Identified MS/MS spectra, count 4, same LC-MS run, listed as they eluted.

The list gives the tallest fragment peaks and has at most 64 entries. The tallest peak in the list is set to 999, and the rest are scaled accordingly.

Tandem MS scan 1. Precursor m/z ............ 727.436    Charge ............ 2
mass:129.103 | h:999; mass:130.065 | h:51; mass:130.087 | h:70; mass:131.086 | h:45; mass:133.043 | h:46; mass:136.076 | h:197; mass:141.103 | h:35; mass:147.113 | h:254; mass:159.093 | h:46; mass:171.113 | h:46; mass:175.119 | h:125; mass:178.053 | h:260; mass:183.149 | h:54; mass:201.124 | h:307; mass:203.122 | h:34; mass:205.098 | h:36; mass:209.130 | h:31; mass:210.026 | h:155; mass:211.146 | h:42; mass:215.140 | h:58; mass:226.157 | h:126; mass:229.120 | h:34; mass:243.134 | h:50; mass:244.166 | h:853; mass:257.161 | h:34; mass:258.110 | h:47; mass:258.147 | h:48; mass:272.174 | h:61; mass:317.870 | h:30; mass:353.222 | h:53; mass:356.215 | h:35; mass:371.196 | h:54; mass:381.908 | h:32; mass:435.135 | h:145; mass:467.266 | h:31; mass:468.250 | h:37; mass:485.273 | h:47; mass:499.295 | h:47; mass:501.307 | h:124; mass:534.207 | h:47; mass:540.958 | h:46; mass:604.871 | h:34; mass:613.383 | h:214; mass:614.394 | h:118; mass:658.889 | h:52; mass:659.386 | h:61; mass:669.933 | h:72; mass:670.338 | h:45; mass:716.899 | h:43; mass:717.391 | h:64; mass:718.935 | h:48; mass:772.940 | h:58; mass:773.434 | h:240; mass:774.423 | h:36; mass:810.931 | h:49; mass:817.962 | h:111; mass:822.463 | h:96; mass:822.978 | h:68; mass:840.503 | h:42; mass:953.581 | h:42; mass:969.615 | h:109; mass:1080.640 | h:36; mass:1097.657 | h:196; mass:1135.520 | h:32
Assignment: DIKQELIIGSIPK
Chance of being right: 0.99
Elemental formula: C66H116N16O20; Theoretical neutral mass: 1452.8552 Da; Intensity explained: 65%; Organism: Dictyostelium discoideum
Ion assignments:
mass:129.103 | h:999 | ann:y1-H2O; mass:130.065 | h:51 | ann:?; mass:130.087 | h:70 | ann:y1-NH3; mass:131.086 | h:45 | ann:?; mass:133.043 | h:46 | ann:?; mass:136.076 | h:197 | ann:?; mass:141.103 | h:35 | ann:?; mass:147.113 | h:254 | ann:y1; mass:159.093 | h:46 | ann:?; mass:171.113 | h:46 | ann:internal IG; mass:175.119 | h:125 | ann:?; mass:178.053 | h:260 | ann:?; mass:183.149 | h:54 | ann:internal IP-CO; mass:201.124 | h:307 | ann:a2; mass:203.122 | h:34 | ann:?; mass:205.098 | h:36 | ann:?; mass:209.130 | h:31 | ann:?; mass:210.026 | h:155 | ann:?; mass:211.146 | h:42 | ann:internal IP; mass:215.140 | h:58 | ann:internal EL-CO; mass:226.157 | h:126 | ann:y2-H2O; mass:229.120 | h:34 | ann:b2; mass:243.134 | h:50 | ann:internal EL; mass:244.166 | h:853 | ann:y2; mass:257.161 | h:34 | ann:internal KQ; mass:258.110 | h:47 | ann:internal QE; mass:258.147 | h:48 | ann:internal IGS; mass:272.174 | h:61 | ann:?; mass:317.870 | h:30 | ann:?; mass:353.222 | h:53 | ann:?; mass:356.215 | h:35 | ann:?; mass:371.196 | h:54 | ann:internal QEL; mass:381.908 | h:32 | ann:?; mass:435.135 | h:145 | ann:?; mass:467.266 | h:31 | ann:b4-H2O; mass:468.250 | h:37 | ann:b4-NH3; mass:485.273 | h:47 | ann:b4; mass:499.295 | h:47 | ann:internal IKQE; mass:501.307 | h:124 | ann:y5; mass:534.207 | h:47 | ann:?; mass:540.958 | h:46 | ann:?; mass:604.871 | h:34 | ann:y11-NH3++; mass:613.383 | h:214 | ann:y11++; mass:614.394 | h:118 | ann:y6; mass:658.889 | h:52 | ann:?; mass:659.386 | h:61 | ann:?; mass:669.933 | h:72 | ann:y12++; mass:670.338 | h:45 | ann:?; mass:716.899 | h:43 | ann:?; mass:717.391 | h:64 | ann:?; mass:718.935 | h:48 | ann:precursor-NH3++; mass:772.940 | h:58 | ann:?; mass:773.434 | h:240 | ann:?; mass:774.423 | h:36 | ann:?; mass:810.931 | h:49 | ann:?; mass:817.962 | h:111 | ann:?; mass:822.463 | h:96 | ann:b7-H2O; mass:822.978 | h:68 | ann:?; mass:840.503 | h:42 | ann:b7; mass:953.581 | h:42 | ann:b8; mass:969.615 | h:109 | ann:y9; mass:1080.640 | h:36 | ann:y10-NH3; mass:1097.657 | h:196 | ann:y10; mass:1135.520 | h:32 | ann:?

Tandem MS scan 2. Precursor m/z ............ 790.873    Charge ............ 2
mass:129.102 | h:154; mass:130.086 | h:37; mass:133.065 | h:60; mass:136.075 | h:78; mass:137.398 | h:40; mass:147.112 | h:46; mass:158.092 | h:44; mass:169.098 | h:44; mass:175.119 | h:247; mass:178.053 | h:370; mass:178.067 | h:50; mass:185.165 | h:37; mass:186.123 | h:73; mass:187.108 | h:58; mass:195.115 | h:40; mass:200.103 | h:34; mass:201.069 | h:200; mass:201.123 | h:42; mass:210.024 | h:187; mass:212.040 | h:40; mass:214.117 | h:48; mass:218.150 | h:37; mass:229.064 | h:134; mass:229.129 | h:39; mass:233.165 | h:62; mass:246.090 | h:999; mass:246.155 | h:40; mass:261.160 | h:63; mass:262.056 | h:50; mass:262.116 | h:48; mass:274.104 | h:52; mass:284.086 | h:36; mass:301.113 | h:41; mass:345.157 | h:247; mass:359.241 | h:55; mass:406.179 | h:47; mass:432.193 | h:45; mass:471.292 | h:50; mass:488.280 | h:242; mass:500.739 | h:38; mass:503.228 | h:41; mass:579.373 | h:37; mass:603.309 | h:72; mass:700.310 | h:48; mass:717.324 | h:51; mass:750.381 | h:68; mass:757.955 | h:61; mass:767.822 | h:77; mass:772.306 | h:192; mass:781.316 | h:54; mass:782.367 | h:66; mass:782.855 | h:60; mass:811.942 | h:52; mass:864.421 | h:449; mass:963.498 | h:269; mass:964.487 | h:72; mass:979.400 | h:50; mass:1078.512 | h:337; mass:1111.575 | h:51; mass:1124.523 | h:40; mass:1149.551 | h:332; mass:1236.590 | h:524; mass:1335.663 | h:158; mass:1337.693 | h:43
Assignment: MNVSADVNFDELAR
Chance of being right: 0.99
Elemental formula: C66H105N19O24S; Theoretical neutral mass: 1579.7301 Da; Intensity explained: 64%; Organism: Dictyostelium discoideum
Ion assignments:
mass:129.102 | h:154 | ann:?; mass:130.086 | h:37 | ann:?; mass:133.065 | h:60 | ann:?; mass:136.075 | h:78 | ann:?; mass:137.398 | h:40 | ann:?; mass:147.112 | h:46 | ann:?; mass:158.092 | h:44 | ann:y1-NH3; mass:169.098 | h:44 | ann:internal VS-H2O; mass:175.119 | h:247 | ann:y1; mass:178.053 | h:370 | ann:?; mass:178.067 | h:50 | ann:?; mass:185.165 | h:37 | ann:?; mass:186.123 | h:73 | ann:internal NV-CO; mass:187.108 | h:58 | ann:internal VS; mass:195.115 | h:40 | ann:?; mass:200.103 | h:34 | ann:?; mass:201.069 | h:200 | ann:?; mass:201.123 | h:42 | ann:?; mass:210.024 | h:187 | ann:?; mass:212.040 | h:40 | ann:?; mass:214.117 | h:48 | ann:internal NV; mass:218.150 | h:37 | ann:?; mass:229.064 | h:134 | ann:b2-NH3; mass:229.129 | h:39 | ann:y2-NH3; mass:233.165 | h:62 | ann:?; mass:246.090 | h:999 | ann:b2; mass:246.155 | h:40 | ann:y2; mass:261.160 | h:63 | ann:?; mass:262.056 | h:50 | ann:?; mass:262.116 | h:48 | ann:?; mass:274.104 | h:52 | ann:internal SAD; mass:284.086 | h:36 | ann:?; mass:301.113 | h:41 | ann:?; mass:345.157 | h:247 | ann:b3; mass:359.241 | h:55 | ann:y3; mass:406.179 | h:47 | ann:?; mass:432.193 | h:45 | ann:b4; mass:471.292 | h:50 | ann:?; mass:488.280 | h:242 | ann:y4; mass:500.739 | h:38 | ann:?; mass:503.228 | h:41 | ann:b5; mass:579.373 | h:37 | ann:?; mass:603.309 | h:72 | ann:y5; mass:700.310 | h:48 | ann:b7-NH3; mass:717.324 | h:51 | ann:b7; mass:750.381 | h:68 | ann:y6; mass:757.955 | h:61 | ann:?; mass:767.822 | h:77 | ann:?; mass:772.306 | h:192 | ann:?; mass:781.316 | h:54 | ann:?; mass:782.367 | h:66 | ann:precursor-NH3++; mass:782.855 | h:60 | ann:?; mass:811.942 | h:52 | ann:?; mass:864.421 | h:449 | ann:y7; mass:963.498 | h:269 | ann:y8; mass:964.487 | h:72 | ann:?; mass:979.400 | h:50 | ann:?; mass:1078.512 | h:337 | ann:y9; mass:1111.575 | h:51 | ann:?; mass:1124.523 | h:40 | ann:?; mass:1149.551 | h:332 | ann:y10; mass:1236.590 | h:524 | ann:y11; mass:1335.663 | h:158 | ann:y12; mass:1337.693 | h:43 | ann:?

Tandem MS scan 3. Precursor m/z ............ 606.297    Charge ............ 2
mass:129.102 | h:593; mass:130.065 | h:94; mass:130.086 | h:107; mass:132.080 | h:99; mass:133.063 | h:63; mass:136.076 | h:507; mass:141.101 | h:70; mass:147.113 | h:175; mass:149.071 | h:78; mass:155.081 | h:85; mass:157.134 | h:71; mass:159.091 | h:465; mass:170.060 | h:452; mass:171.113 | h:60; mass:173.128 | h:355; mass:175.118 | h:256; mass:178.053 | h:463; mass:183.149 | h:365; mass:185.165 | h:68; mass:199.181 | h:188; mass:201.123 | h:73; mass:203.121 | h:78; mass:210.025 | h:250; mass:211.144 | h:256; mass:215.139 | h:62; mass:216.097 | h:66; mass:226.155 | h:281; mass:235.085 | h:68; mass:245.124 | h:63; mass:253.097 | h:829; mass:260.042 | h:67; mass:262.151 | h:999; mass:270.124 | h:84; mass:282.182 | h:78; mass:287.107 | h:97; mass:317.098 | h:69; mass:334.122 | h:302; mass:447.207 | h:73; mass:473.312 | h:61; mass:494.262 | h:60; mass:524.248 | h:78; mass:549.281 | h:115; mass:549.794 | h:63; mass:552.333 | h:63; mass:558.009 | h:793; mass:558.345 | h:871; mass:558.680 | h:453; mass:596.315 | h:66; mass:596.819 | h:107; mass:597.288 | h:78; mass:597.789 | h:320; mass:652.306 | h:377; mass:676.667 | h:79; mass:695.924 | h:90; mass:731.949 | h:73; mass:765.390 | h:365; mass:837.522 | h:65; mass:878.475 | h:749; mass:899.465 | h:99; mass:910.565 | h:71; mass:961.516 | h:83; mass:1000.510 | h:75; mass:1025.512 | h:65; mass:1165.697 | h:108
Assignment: WM(+15.99)LIQFDSR
Chance of being right: 0.99
Elemental formula: C55H82N14O15S; Theoretical neutral mass: 1210.5805 Da; Intensity explained: 31%; Organism: Dictyostelium discoideum
Ion assignments:
mass:129.102 | h:593 | ann:?; mass:130.065 | h:94 | ann:?; mass:130.086 | h:107 | ann:?; mass:132.080 | h:99 | ann:?; mass:133.063 | h:63 | ann:?; mass:136.076 | h:507 | ann:?; mass:141.101 | h:70 | ann:?; mass:147.113 | h:175 | ann:?; mass:149.071 | h:78 | ann:?; mass:155.081 | h:85 | ann:?; mass:157.134 | h:71 | ann:?; mass:159.091 | h:465 | ann:imm W; mass:170.060 | h:452 | ann:?; mass:171.113 | h:60 | ann:?; mass:173.128 | h:355 | ann:?; mass:175.118 | h:256 | ann:y1; mass:178.053 | h:463 | ann:?; mass:183.149 | h:365 | ann:?; mass:185.165 | h:68 | ann:?; mass:199.181 | h:188 | ann:?; mass:201.123 | h:73 | ann:?; mass:203.121 | h:78 | ann:?; mass:210.025 | h:250 | ann:?; mass:211.144 | h:256 | ann:?; mass:215.139 | h:62 | ann:?; mass:216.097 | h:66 | ann:?; mass:226.155 | h:281 | ann:?; mass:235.085 | h:68 | ann:?; mass:245.124 | h:63 | ann:y2-NH3; mass:253.097 | h:829 | ann:?; mass:260.042 | h:67 | ann:?; mass:262.151 | h:999 | ann:y2; mass:270.124 | h:84 | ann:b2-CH4SO; mass:282.182 | h:78 | ann:?; mass:287.107 | h:97 | ann:?; mass:317.098 | h:69 | ann:?; mass:334.122 | h:302 | ann:b2; mass:447.207 | h:73 | ann:b3; mass:473.312 | h:61 | ann:?; mass:494.262 | h:60 | ann:?; mass:524.248 | h:78 | ann:y4; mass:549.281 | h:115 | ann:?; mass:549.794 | h:63 | ann:?; mass:552.333 | h:63 | ann:?; mass:558.009 | h:793 | ann:?; mass:558.345 | h:871 | ann:?; mass:558.680 | h:453 | ann:?; mass:596.315 | h:66 | ann:?; mass:596.819 | h:107 | ann:?; mass:597.288 | h:78 | ann:precursor-H2O++; mass:597.789 | h:320 | ann:precursor-NH3++; mass:652.306 | h:377 | ann:y5; mass:676.667 | h:79 | ann:?; mass:695.924 | h:90 | ann:?; mass:731.949 | h:73 | ann:?; mass:765.390 | h:365 | ann:y6; mass:837.522 | h:65 | ann:?; mass:878.475 | h:749 | ann:y7; mass:899.465 | h:99 | ann:?; mass:910.565 | h:71 | ann:?; mass:961.516 | h:83 | ann:y8-CH4SO; mass:1000.510 | h:75 | ann:?; mass:1025.512 | h:65 | ann:y8; mass:1165.697 | h:108 | ann:?

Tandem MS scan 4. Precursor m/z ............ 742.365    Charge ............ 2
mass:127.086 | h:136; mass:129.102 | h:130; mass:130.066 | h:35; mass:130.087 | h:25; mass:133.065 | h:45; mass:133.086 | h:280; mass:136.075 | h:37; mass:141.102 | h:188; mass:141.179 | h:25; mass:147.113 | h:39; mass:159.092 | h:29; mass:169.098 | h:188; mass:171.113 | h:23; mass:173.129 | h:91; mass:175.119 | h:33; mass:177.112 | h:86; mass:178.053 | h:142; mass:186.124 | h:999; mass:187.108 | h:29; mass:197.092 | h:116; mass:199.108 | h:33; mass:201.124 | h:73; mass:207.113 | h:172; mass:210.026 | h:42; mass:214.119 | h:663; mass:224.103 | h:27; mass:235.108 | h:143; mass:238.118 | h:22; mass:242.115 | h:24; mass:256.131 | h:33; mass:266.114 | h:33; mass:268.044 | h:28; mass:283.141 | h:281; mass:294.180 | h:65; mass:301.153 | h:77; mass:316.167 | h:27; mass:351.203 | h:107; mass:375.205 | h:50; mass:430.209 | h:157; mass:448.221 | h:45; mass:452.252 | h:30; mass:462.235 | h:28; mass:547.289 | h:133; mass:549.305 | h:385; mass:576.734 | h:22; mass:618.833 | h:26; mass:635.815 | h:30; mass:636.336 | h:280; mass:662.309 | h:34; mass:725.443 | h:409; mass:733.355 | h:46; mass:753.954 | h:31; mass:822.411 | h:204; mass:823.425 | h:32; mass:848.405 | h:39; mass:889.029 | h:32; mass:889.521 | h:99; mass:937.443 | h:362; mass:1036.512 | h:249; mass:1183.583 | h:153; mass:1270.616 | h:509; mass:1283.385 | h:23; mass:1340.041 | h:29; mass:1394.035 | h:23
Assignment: NVSFVDWSPTGFK
Chance of being right: 0.99
Elemental formula: C70H98N16O20; Theoretical neutral mass: 1482.7143 Da; Intensity explained: 73%; Organism: Dictyostelium discoideum
Ion assignments:
mass:127.086 | h:136 | ann:?; mass:129.102 | h:130 | ann:y1-H2O; mass:130.066 | h:35 | ann:?; mass:130.087 | h:25 | ann:y1-NH3; mass:133.065 | h:45 | ann:?; mass:133.086 | h:280 | ann:?; mass:136.075 | h:37 | ann:?; mass:141.102 | h:188 | ann:?; mass:141.179 | h:25 | ann:?; mass:147.113 | h:39 | ann:y1; mass:159.092 | h:29 | ann:imm W; mass:169.098 | h:188 | ann:internal VS-H2O; mass:171.113 | h:23 | ann:internal PT-CO; mass:173.129 | h:91 | ann:?; mass:175.119 | h:33 | ann:?; mass:177.112 | h:86 | ann:?; mass:178.053 | h:142 | ann:?; mass:186.124 | h:999 | ann:a2; mass:187.108 | h:29 | ann:internal VS; mass:197.092 | h:116 | ann:b2-NH3; mass:199.108 | h:33 | ann:internal PT; mass:201.124 | h:73 | ann:?; mass:207.113 | h:172 | ann:internal SF-CO; mass:210.026 | h:42 | ann:?; mass:214.119 | h:663 | ann:b2; mass:224.103 | h:27 | ann:?; mass:235.108 | h:143 | ann:internal SF; mass:238.118 | h:22 | ann:internal PTG-H2O; mass:242.115 | h:24 | ann:?; mass:256.131 | h:33 | ann:internal PTG; mass:266.114 | h:33 | ann:?; mass:268.044 | h:28 | ann:?; mass:283.141 | h:281 | ann:b3-H2O; mass:294.180 | h:65 | ann:y2; mass:301.153 | h:77 | ann:b3; mass:316.167 | h:27 | ann:?; mass:351.203 | h:107 | ann:y3; mass:375.205 | h:50 | ann:?; mass:430.209 | h:157 | ann:b4-H2O; mass:448.221 | h:45 | ann:b4; mass:452.252 | h:30 | ann:y4; mass:462.235 | h:28 | ann:?; mass:547.289 | h:133 | ann:b5; mass:549.305 | h:385 | ann:y5; mass:576.734 | h:22 | ann:?; mass:618.833 | h:26 | ann:?; mass:635.815 | h:30 | ann:y11++; mass:636.336 | h:280 | ann:y6; mass:662.309 | h:34 | ann:b6; mass:725.443 | h:409 | ann:?; mass:733.355 | h:46 | ann:precursor-H2O++; mass:753.954 | h:31 | ann:?; mass:822.411 | h:204 | ann:y7; mass:823.425 | h:32 | ann:?; mass:848.405 | h:39 | ann:b7; mass:889.029 | h:32 | ann:?; mass:889.521 | h:99 | ann:?; mass:937.443 | h:362 | ann:y8; mass:1036.512 | h:249 | ann:y9; mass:1183.583 | h:153 | ann:y10; mass:1270.616 | h:509 | ann:y11; mass:1283.385 | h:23 | ann:?; mass:1340.041 | h:29 | ann:?; mass:1394.035 | h:23 | ann:?

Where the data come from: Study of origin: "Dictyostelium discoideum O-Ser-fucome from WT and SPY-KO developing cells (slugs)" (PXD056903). The sample was sourced from Dictyostelium discoideum. Recorded for this sample: strain: AX3; genotype: wild type; treatment: immunoprecipitation with anti-O-Ser-fucose antibody; extract: anti-FOS immunoprecipitate. Proteins were proteolysed with trypsin. Acquisition: HCD on Q Exactive Plus.